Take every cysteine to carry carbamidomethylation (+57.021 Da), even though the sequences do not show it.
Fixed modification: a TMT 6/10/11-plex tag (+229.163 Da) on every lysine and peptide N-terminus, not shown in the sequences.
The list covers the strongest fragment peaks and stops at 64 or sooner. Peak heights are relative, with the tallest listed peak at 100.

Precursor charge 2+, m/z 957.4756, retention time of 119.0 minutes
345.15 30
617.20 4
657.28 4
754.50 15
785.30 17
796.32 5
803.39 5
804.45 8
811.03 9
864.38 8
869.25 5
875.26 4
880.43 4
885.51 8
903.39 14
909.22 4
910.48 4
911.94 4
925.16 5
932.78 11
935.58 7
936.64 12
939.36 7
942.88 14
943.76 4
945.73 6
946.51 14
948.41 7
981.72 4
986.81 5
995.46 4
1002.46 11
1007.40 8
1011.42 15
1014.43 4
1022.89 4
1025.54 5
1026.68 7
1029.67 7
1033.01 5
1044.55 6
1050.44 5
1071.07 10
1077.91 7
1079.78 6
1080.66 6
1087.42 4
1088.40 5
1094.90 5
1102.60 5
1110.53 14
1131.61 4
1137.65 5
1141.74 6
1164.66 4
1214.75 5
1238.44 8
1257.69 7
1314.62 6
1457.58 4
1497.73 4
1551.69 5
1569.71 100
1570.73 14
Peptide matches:
1. DPGTGFVFSCLSGQGR	99%
Formula: C80[13C]4H129N22[15N]O26S
Calculated monoisotopic mass: 1912.9304 Da
Share of listed intensity explained: 49%
Backbone bonds with an ion: 9 of 15
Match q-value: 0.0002
Observed mass: 1912.937 Da
Assigned peaks: 345.15 is b1, 617.20 is y6, 657.28 is b5, 785.30 is y15²⁺, 804.45 is b6, 864.38 is y8, 885.51 is b7-H2O, 903.39 is b7, 948.41 is p-H2O²⁺, 1011.42 is y9, 1050.44 is b8, 1110.53 is y10, 1137.65 is b9, 1257.69 is y11, 1314.62 is y12, 1497.73 is b12, 1551.69 is y15-H2O, 1569.71 is y15, 1570.73 is y15 iso1

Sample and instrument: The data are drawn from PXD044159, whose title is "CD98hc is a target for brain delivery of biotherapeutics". The sample analysed here came from Homo sapiens. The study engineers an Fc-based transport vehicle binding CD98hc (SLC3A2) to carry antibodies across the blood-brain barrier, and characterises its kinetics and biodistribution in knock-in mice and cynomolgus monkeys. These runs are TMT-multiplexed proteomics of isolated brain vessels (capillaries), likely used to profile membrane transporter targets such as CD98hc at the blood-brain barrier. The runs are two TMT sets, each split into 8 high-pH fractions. The sample was digested using trypsin. Instrument used: Orbitrap Fusion. Fragmentation used: CID. The fragment scans are low resolution (about ±0.5 m/z).